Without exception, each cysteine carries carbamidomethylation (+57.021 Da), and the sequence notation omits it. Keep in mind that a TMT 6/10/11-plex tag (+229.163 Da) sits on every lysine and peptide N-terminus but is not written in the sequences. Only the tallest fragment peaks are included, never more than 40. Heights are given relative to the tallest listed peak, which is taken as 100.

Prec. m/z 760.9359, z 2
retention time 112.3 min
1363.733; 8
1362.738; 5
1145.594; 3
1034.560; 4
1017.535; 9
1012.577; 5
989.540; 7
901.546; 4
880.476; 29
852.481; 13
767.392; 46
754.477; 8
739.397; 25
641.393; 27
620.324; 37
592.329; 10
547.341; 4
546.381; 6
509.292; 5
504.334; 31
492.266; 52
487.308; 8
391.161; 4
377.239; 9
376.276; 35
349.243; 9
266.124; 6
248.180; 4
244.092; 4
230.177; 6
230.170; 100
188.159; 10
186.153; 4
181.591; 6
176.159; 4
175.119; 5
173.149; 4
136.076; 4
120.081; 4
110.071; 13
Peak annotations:
110.071: imm(H)
120.081: imm(F)
230.170: intact tag
244.092: internal DQ
266.124: internal HQ
349.243: a1
376.276: y1
377.239: b1
391.161: internal DQF
487.308: y2-NH3
492.266: b2
504.334: y2
592.329: a3
620.324: b3
641.393: y3
739.397: a4
754.477: y4
767.392: b4
852.481: a5
880.476: b5
901.546: y5
989.540: a6
1012.577: y6-NH3
1017.535: b6
1145.594: b7
Top candidate: FDQFLHQK [firm]
Elemental formula: C66[13C]8H111N15[15N]2O17
Calculated monoisotopic mass: 1519.8553 Da
Explained intensity: 87%
Measured neutral mass: 1519.857 Da

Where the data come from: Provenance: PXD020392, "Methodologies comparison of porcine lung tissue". Sample organism: Sus scrofa domesticus. Sample details: material: lung tissue; tmt mix: control and hydrogen sulfide inhalation lung samples; fraction: fraction 4. Peptides were produced with trypsin as the protease. MS instrument: Orbitrap Fusion Lumos | fragmentation: HCD.